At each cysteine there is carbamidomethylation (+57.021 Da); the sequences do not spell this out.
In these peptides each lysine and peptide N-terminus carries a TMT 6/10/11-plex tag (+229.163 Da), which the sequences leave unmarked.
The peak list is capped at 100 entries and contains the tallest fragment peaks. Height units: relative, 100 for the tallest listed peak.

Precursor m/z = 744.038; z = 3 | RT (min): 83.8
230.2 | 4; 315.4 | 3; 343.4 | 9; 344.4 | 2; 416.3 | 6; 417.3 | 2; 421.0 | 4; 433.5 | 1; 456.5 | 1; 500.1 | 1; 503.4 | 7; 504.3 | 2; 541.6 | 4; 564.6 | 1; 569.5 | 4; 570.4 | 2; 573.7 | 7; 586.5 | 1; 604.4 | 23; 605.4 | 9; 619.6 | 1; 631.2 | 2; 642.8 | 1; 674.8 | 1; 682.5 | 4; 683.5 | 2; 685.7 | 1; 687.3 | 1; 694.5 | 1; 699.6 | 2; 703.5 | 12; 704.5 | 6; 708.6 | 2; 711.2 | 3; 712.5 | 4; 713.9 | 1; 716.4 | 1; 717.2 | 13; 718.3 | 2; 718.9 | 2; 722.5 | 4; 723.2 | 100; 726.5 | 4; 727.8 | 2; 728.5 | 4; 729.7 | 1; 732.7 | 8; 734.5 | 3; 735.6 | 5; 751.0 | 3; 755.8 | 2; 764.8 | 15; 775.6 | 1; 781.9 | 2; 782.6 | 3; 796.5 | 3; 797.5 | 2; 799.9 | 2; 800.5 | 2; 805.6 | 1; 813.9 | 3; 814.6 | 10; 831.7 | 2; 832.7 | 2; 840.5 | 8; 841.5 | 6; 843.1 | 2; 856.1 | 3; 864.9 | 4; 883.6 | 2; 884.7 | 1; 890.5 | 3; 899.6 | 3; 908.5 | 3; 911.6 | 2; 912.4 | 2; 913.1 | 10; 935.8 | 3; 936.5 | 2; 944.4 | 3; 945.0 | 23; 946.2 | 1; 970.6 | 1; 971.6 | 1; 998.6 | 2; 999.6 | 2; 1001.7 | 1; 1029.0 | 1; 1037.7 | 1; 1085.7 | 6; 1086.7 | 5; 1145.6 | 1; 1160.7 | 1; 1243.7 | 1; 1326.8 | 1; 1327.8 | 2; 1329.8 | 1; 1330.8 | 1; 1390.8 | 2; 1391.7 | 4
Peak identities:
  315.4 a1
  343.4 b1
  416.3 y4
  417.3 y4 13C
  503.4 y5
  504.3 y5 13C
  569.5 b3
  570.4 b3 13C
  604.4 y6
  605.4 y6 13C
  682.5 b4
  683.5 b4 13C
  703.5 y7
  704.5 y7 13C
  764.8 b12^2
  796.5 b5
  813.9 b13^2
  840.5 y8
  911.6 y9
  944.4 y18^2
  1085.7 b8
  1086.7 b8 13C
Shortlist:
  IPEINSSDM(ox)SAHVTSPSGR (99%)
Modified residues: oxidation on M9
Explained intensity: 29%
Bonds covered: 11 of 18
Order not fixed by the main ion series: P2-E3, S6-D8, M9-S10, P16-R19

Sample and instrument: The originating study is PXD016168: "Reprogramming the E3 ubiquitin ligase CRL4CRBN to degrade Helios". The sample is from Homo sapiens. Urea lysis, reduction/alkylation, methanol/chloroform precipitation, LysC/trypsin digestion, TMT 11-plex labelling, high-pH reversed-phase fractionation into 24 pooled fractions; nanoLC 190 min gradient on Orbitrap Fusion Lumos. Sample details: run type: fraction series; strain: Jurkat; material: cells; health: T-cell acute lymphoblastic leukemia cell line; time: 4 hours; tmt channels: vehicle (DMSO) x3, ALV1 1 µM, ALV2 1 µM; fraction: 20. Protein cleavage by trypsin. Fragment spectra were generated by CID and measured on Orbitrap Fusion Lumos. Fragment masses are of low resolution, good to about 0.5 m/z.